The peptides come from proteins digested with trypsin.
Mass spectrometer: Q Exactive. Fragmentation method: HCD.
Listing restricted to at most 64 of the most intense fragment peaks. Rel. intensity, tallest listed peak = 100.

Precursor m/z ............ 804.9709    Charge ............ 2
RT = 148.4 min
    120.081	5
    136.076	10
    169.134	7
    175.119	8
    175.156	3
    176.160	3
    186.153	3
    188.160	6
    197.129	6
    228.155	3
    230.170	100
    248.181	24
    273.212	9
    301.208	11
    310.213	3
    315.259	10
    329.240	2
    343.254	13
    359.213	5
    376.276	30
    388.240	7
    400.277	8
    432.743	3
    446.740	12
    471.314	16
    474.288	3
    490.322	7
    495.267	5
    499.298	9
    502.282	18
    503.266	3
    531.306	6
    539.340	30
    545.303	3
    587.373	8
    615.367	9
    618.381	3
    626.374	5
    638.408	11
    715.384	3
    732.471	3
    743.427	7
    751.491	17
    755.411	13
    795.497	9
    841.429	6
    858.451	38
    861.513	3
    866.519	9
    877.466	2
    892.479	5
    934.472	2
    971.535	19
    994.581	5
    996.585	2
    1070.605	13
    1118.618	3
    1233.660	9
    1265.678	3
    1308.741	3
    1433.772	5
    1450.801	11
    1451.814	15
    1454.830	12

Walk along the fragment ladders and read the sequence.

The precursor appears at m/z 804.9709 with charge 2+; its neutral mass is 1607.927 Da.

y series (read from the C-terminus; start 19.018, water plus a proton):
y1 376.276: +357.258 = K(+229.16)
y2 539.340: +163.064 = Y
y3 638.408: +99.068 = V
y4 751.491: +113.083 = L/I
y5 866.519: +115.028 = D
y6 994.581: +128.062 = Q
y? 1308.741: +314.160 = residues not identified by this step
Intact peptide (MH+) less the final y ion: 300.19 = A with the terminal +229.16

b-ion series, N-terminus onward, starting at 1.007 (a proton):
b1 301.208: +300.201 = A with the terminal +229.16
b2 388.240: +87.032 = S
b3 502.282: +114.042 = N
b4 615.367: +113.085 = L/I
b5 743.427: +128.060 = Q
b6 858.451: +115.024 = D
b7 971.535: +113.084 = L/I
b8 1070.605: +99.070 = V
b9 1233.660: +163.055 = Y
The last b ion falls 357.26 short of MH+ minus water, which corresponds to K(+229.16)

Spectrum assigned to (tmt)-ASNLQDLVYK(tmt) (calc. 1607.929 Da). The ladders do not distinguish L from I.

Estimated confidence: very strong, 99%
Peak annotations: {"cleaved tag": 230.170, "b6": 858.451, "y1": 376.276, "y2": 539.340, "b7": 971.535, "b3": 502.282, "y4": 751.491, "b8": 1070.605, "b1": 301.208, "y3": 638.408, "Y immonium": 136.076, "b4": 615.367, "b9": 1233.660, "a1": 273.212, "y5": 866.519, "a4": 587.373, "b2": 388.240, "b5": 743.427, "b6-NH3": 841.429, "y6": 994.581, "y9": 1308.741, "a3": 474.288}